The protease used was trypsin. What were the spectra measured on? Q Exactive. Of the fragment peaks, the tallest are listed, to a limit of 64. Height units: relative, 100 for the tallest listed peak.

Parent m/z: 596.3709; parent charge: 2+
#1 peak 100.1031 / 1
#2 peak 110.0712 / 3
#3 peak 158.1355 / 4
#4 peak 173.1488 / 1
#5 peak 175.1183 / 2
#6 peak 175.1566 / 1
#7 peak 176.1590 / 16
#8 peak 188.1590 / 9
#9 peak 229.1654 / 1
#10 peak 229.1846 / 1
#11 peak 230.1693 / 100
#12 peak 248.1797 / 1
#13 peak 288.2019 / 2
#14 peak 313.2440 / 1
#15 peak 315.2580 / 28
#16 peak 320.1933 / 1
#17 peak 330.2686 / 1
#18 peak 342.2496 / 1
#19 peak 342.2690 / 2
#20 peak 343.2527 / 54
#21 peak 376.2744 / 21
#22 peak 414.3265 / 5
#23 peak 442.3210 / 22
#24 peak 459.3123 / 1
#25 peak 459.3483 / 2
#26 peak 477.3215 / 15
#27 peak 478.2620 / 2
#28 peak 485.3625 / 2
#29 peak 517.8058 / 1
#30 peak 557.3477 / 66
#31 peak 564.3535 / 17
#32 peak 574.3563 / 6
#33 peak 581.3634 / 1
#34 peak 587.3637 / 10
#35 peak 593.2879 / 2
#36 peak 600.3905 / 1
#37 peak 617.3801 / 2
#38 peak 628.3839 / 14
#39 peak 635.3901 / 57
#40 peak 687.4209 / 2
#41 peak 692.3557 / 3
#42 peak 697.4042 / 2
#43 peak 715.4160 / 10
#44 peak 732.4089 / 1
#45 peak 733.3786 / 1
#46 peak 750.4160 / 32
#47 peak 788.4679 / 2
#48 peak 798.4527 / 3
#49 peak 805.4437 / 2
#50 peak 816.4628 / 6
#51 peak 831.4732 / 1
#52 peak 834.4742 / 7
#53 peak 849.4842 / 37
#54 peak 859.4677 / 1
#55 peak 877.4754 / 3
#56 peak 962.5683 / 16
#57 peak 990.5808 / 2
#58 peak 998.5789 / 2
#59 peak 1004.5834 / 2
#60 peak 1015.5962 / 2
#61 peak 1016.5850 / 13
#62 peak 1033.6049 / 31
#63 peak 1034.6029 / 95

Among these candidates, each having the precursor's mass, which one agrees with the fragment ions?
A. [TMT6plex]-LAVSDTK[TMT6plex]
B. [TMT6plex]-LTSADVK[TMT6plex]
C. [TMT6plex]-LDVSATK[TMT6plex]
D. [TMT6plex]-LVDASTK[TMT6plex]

D, sequence [TMT6plex]-LVDASTK[TMT6plex]. The b and y ions that match come to 7 for A, 4 for B, 8 for C and 12 for D.

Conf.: 0.99
Fragment matches: intact tag (230.1693), a1 (315.2580), b1 (343.2527), y1 (376.2744), a2 (414.3265), b2 (442.3210), y2-H2O (459.3123), y2 (477.3215), b3 (557.3477), y3 (564.3535), precursor-H2O++ (587.3637), a4 (600.3905), y4-H2O (617.3801), b4 (628.3839), y4 (635.3901), a5 (687.4209), b5-H2O (697.4042), b5 (715.4160), y5-H2O (732.4089), y5 (750.4160), a6 (788.4679), b6-H2O (798.4527), b6 (816.4628), y6-H2O (831.4732), y6 (849.4842)